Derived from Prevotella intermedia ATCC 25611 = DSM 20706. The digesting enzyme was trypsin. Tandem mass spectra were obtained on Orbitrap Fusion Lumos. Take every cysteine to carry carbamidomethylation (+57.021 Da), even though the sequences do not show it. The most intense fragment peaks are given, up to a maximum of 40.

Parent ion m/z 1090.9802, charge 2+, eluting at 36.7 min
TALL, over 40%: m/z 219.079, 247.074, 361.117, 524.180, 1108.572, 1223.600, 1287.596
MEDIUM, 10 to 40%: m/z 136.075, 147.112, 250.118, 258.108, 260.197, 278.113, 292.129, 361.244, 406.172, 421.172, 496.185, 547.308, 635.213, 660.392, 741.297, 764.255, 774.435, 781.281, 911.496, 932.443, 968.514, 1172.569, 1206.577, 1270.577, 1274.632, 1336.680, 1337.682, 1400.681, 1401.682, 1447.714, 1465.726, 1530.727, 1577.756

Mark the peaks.
147.11 y1, 260.20 y2, 361.24 y3, 547.31 y5, 660.39 y6, 774.44 y7, 911.50 y8, 968.51 y9, 1172.57 y11, 1287.60 y12, 1400.68 y13, 247.07 b2, 361.12 b3, 524.18 b4, 781.28 b6, 1108.57 y11-CH4SO, 1223.60 y12-CH4SO, 1270.58 y12-NH3, 1336.68 y13-CH4SO, 1465.73 y14-CH4SO, 635.21 b5-NH3, 764.26 b6-NH3, 219.08 a2, 496.19 a4, 250.12 internal NY-CO, 258.11 internal QE, 278.11 internal NY, 292.13 internal YQ, 406.17 internal NYQ, 421.17 internal YQE, 136.08 Imm-Y, 1337.68 y13-CH4SO isotope, 1401.68 y13 isotope

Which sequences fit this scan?
DMNYQEIN[Deamidated]GM[Oxidation]GHNLGETLK
Match confidence: confident
Alternative assignments: none in contention

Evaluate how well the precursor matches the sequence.
A theoretical m/z of 1090.9830 puts the error at -2.6 ppm.